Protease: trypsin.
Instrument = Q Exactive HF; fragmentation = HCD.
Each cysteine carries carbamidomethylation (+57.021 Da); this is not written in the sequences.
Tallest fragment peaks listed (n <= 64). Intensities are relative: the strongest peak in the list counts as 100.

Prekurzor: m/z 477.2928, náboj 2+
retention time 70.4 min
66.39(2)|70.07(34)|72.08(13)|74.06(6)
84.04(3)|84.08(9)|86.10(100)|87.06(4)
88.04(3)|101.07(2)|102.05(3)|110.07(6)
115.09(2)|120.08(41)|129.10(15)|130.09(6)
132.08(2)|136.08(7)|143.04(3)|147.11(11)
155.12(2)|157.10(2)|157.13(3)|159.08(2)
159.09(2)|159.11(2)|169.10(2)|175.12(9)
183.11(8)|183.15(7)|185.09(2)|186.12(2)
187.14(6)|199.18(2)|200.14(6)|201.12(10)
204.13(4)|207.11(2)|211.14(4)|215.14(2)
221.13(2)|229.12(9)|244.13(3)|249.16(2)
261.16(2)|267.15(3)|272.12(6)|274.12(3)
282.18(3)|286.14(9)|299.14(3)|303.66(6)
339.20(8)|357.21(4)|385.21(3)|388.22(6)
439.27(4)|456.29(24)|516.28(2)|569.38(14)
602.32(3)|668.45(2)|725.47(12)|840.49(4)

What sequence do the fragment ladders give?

The neutral mass is 952.571 Da for the 2+ precursor at m/z 477.2928.

Beginning at water plus a proton (19.018), read the y ions from the C-terminus:
y1 175.12: +156.10 = R
y 456.29: +281.17 = a stretch of undetermined residues
y 569.38: +113.09 = L/I
y 668.45: +99.07 = V
y 725.47: +57.02 = G
y 840.49: +115.02 = D
Step from the last y ion to MH+: 113.09 = L/I

b series, N-terminal end first, starting from the mass of a proton (1.007):
b2 229.12: +228.11 = a gap consistent with D + L/I, or E + V, or M + P
b3 286.14: +57.02 = G
b4 385.21: +99.07 = V

These steps get as far as LDGVL[gap 281.17]R, leaving the gaps open. Read L as L or I.

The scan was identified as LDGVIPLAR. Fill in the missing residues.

281.17 = PLA (calculated 281.174)
Peptide mass: 952.571 Da (calculated).

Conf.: secure, 99%
Assignments: 70.07 = Imm-P, 72.08 = Imm-V, 86.10 = Imm-L/I, 88.04 = Imm-D, 129.10 = int(GV-CO), 157.10 = int(GV), 175.12 = y1, 183.15 = int(IP-CO), 201.12 = a2, 211.14 = int(IP), 229.12 = b2, 272.12 = int(DGV), 282.18 = int(PLA), 286.14 = b3, 357.21 = a4, 385.21 = b4, 439.27 = y4-NH3, 456.29 = y4, 569.38 = y5, 668.45 = y6, 725.47 = y7, 840.49 = y8